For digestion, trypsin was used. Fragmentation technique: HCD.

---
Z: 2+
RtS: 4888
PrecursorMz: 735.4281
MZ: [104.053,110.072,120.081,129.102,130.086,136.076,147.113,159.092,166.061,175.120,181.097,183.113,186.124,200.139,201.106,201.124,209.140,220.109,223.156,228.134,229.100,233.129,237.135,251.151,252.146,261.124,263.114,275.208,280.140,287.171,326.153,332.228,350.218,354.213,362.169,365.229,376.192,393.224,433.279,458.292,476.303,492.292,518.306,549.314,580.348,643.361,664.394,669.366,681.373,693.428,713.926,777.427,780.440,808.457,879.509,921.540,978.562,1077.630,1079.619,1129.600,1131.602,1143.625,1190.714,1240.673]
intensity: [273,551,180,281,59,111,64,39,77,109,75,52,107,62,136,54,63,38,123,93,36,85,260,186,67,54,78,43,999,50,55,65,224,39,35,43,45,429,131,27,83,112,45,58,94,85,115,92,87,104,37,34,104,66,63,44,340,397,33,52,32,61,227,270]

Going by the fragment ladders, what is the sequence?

The precursor at m/z 735.4281, charge 2+, has a neutral mass of 1468.842 Da.

y series from the C-terminal end, starting value H2O + H+ (19.018):
y1 147.113: +128.095 = K
y2 275.208: +128.095 = K
y3 332.228: +57.020 = G
y4 433.279: +101.051 = T
y5 580.348: +147.069 = F
y6 693.428: +113.080 = L/I
y7 808.457: +115.029 = D
y8 921.540: +113.083 = L/I
y9 978.562: +57.022 = G
y10 1077.630: +99.068 = V
y11 1190.714: +113.084 = L/I
Beyond the last y ion, up to the whole peptide (MH+): 279.13 = residues not identified by this step

b ions read from the N-terminal end; the starting point is a proton (1.007):
b? 280.140: +279.133 = residues not identified by this step
b? 393.224: +113.084 = L/I
b? 492.292: +99.068 = V
b? 549.314: +57.022 = G
b? 777.427: +228.113 = possibly D + L/I, or E + V, or M + P (order not shown)

Reading, N- to C-terminus: <279.133>LVGLDLFTGKK (unresolved stretches are given as masses). Read L as L or I.

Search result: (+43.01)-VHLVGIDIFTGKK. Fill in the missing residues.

279.133 Da is (+43.01)-VH, whose residues add up to 279.133.
Peptide mass: 1468.840 Da (calculated).

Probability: 0.99
Peak annotations: 147.113 is y1 +K, 275.208 is y2 +K, 332.228 is y3 +G, 433.279 is y4 +T, 580.348 is y5 +F, 693.428 is y6 +I, 808.457 is y7 +D, 921.540 is y8 +I, 978.562 is y9 +G, 1077.630 is y10 +V, 1190.714 is y11 +L, 664.394 is y12²⁺ +H, 280.140 is b2 +(+43.01)-VH, 393.224 is b3 +L, 492.292 is b4 +V, 549.314 is b5 +G, 777.427 is b7 +ID, 129.102 is y1-H2O, 130.086 is y1-NH3, 252.146 is a2, 365.229 is a3, 186.124 is int GK, 223.156 is int HL-CO, 251.151 is int HL, 287.171 is int TGK, 350.218 is int HLV, 110.072 is Imm-H, 120.081 is Imm-F